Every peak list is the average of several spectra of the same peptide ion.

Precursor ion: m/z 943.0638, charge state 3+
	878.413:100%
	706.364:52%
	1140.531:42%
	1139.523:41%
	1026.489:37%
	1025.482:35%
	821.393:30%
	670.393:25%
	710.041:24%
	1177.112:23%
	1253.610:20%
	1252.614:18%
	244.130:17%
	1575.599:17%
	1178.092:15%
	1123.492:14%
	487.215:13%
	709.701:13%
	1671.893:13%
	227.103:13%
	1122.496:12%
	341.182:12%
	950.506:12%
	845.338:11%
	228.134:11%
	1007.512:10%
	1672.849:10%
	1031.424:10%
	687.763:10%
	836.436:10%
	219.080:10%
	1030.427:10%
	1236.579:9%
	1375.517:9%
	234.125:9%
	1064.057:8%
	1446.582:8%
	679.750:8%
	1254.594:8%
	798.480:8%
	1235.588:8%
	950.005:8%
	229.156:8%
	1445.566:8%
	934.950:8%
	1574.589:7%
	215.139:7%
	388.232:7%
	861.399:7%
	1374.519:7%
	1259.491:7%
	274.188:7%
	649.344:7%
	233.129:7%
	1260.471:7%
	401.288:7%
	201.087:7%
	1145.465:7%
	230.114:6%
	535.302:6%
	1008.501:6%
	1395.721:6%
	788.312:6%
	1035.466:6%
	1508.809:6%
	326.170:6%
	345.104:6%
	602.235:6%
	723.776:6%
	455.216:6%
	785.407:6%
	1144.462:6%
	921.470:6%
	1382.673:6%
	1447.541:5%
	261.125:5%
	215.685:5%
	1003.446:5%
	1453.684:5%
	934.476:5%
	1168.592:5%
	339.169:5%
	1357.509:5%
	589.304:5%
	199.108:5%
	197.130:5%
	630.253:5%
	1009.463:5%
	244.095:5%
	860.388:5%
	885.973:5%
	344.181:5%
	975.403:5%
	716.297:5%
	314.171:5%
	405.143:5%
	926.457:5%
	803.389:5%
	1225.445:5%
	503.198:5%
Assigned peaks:
mz,ion
274.188,y2
388.232,y3
535.302,y4
649.344,y5
706.364,y6
821.393,y7
878.413,y8
1025.482,y9
1140.531,y10
1253.610,y11
1453.684,y13
487.215,b3
602.235,b4
716.297,b6
1030.427,b8
1144.462,b9
1259.491,b10
630.253,b10^2+
1374.519,b11
687.763,b11^2+
1445.566,b12
1574.589,b13
975.403,b16^2+
861.399,y8-NH3
1123.492,y10-NH3
1236.579,y11-NH3
1357.509,b11-NH3
314.171,internal-AEL
345.104,internal-NDD
1026.489,y9 isotope
1031.424,b8 isotope
1145.465,b9 isotope
1254.594,y11 isotope
1375.517,b11 isotope
1446.582,b12 isotope
Matches:
1. YWHN(deam)GGQWNDDAELN(deam)FGN(deam)GNFNVR | 85%
2. YWHN(deam)GGQWN(deam)DDAELNFGN(deam)GNFNVR | 10%
Modified residues: deamidation on N4, deamidation on N15 and deamidation on N18 | Monoisotopic mass: 2826.1695 Da | Order taken from the database: Y1-H3, Q7-W8, V23-R24

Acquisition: Organism: Escherichia coli. Fragmentation type: HCD.